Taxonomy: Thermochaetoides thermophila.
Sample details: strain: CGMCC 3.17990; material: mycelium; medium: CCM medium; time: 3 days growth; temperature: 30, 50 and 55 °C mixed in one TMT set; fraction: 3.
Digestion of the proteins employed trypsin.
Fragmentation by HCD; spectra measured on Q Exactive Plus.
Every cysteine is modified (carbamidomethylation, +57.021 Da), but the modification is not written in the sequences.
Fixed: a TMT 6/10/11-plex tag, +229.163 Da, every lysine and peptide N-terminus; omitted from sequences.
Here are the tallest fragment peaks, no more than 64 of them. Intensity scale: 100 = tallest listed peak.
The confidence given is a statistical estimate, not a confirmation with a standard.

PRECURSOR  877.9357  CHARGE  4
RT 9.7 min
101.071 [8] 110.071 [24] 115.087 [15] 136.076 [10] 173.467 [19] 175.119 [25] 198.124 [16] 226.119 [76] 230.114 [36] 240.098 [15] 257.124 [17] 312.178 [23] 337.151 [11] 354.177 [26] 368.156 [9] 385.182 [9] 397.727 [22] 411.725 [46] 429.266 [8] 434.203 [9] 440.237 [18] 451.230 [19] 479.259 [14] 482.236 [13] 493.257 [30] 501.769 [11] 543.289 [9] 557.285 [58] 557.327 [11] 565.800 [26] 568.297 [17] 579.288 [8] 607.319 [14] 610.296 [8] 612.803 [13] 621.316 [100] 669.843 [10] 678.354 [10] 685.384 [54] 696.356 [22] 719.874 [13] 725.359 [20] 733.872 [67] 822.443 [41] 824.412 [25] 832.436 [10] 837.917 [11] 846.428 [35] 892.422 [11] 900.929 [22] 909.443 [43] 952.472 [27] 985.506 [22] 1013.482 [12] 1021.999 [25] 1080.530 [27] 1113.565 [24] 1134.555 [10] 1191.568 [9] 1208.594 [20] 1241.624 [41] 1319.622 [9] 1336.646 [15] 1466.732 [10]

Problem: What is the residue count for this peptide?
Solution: It contains 26 residues.

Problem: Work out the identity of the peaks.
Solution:
imm. Q: 101.07
imm. H: 110.07
imm. Y: 136.08
y1: 175.12
int. QP-CO: 198.12
int. QP: 226.12
int. QQ: 257.12
y2: 312.18
int. QQP: 354.18
int. QQQ: 385.18
b5++: 411.73
b2: 429.27
y3: 440.24
int. QPQP: 451.23
int. QQPQ: 482.24
b6++: 493.26
b7++: 557.29
b3: 557.33
y4: 568.30
int. PQPQQ: 579.29
int. PQQQQ: 610.30
b8-NH3++: 612.80
b8++: 621.32
b9++: 669.84
b4: 685.38
y5: 696.36
b10-NH3++: 725.36
b10++: 733.87
b5: 822.44
y6: 824.41
b12-NH3++: 837.92
b12++: 846.43
y14-NH3++: 900.93
y14++: 909.44
y7: 952.47
b6: 985.51
y16-NH3++: 1013.48
y16++: 1022.00
y8: 1080.53
b7: 1113.57
y18++: 1134.56
y9-NH3: 1191.57
y9: 1208.59
b8: 1241.62
y10-NH3: 1319.62
y10: 1336.65
b10: 1466.73

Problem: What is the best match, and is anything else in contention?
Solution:
1. AQQQHYQQPQPQPQQQQQQQQQQQHR, very strong, 99%

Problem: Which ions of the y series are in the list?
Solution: y1, y2, y3, y4, y5, y6, y7, y8, y9, y10, y14, y16 and y18.

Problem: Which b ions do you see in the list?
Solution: b2, b3, b4, b5, b6, b7, b8, b9, b10 and b12.